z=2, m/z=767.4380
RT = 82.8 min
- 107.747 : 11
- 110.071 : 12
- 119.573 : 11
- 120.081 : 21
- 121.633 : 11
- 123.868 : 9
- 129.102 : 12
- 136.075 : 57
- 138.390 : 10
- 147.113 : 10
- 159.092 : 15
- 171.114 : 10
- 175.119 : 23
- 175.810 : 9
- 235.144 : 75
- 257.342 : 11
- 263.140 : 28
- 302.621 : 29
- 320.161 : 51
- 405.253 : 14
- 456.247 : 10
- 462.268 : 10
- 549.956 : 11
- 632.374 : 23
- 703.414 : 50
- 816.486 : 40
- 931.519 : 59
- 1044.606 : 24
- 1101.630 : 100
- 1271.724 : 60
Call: YVGLGLDIASALVSR [high, 99%]
Monoisotopic mass: 1532.8562 Da | Precursor mass error: +3.4 ppm | Intensity explained: 74% | Bond coverage: 9 of 14 | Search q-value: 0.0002 | Source protein: Heme haloperoxidase family profile domain-containing protein (ASPBRDRAFT_192007, A0A1L9UVW2) | Measured neutral mass: 1532.861 Da | Residues whose order the peaks leave open: Y1-V2, S10-S14
Peak identities: 175.12 y1; 632.37 y6; 703.41 y7; 816.49 y8; 931.52 y9; 1044.61 y10; 1101.63 y11; 1271.72 y13; 263.14 b2; 320.16 b3; 235.14 a2; 171.11 int. GL; 136.08 imm(Y)

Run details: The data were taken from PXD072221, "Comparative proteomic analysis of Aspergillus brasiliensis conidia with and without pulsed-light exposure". The analysed material came from Aspergillus brasiliensis CBS 101740. Proteolysis: trypsin. Instrument | Q Exactive HF.